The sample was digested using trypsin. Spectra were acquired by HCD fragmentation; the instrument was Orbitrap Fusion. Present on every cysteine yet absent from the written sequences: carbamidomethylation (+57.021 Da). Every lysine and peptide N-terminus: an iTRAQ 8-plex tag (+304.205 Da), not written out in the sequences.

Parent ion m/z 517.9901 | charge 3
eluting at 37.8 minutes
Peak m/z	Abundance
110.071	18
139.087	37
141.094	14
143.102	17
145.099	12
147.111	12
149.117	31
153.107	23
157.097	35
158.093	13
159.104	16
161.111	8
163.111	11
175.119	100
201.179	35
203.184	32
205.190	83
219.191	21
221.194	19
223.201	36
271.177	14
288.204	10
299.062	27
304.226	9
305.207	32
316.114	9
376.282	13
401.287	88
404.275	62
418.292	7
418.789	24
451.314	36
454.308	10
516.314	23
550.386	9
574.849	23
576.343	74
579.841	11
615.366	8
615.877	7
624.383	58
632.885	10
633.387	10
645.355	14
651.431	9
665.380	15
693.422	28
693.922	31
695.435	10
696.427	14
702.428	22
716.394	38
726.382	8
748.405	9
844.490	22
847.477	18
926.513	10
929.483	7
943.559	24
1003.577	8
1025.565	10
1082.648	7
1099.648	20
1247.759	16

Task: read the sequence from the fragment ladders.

The neutral mass calculated from the precursor m/z 517.9901 and charge 3+ is 1550.948 Da.

y series, reading in from the C-terminus, initial value water plus a proton (19.018):
y1 175.119: +156.101 = R
y2 288.204: +113.085 = L/I
y3 401.287: +113.083 = L/I
y4 516.314: +115.027 = D
y5 645.355: +129.041 = E
y6 716.394: +71.039 = A
From the end of the y ladder to the whole peptide (MH+): 835.56 = a gap that may be K(+304.21) + V, after taking off the terminal +304.21 (this step gives no order)

Partial sequence: [gap 835.56]AEDLLR. Any L could be I.

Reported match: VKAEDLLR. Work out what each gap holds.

The gap of 835.56 is (+304.21)-VK(+304.21), calculated 835.574.
Its calculated mass is 1550.961 Da, and the precursor gives 1550.948.

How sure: 0.99
Fragment annotation: 158.093 y1-NH3; 175.119 y1; 271.177 y2-NH3; 288.204 y2; 316.114 internal AED; 376.282 a1; 401.287 y3; 404.275 b1; 418.789 b2++; 454.308 b3++; 516.314 y4; 574.849 y7++; 576.343 b5++; 624.383 b6-NH3++; 632.885 b6++; 633.387 internal KAE; 645.355 y5; 716.394 y6; 1247.759 b6-NH3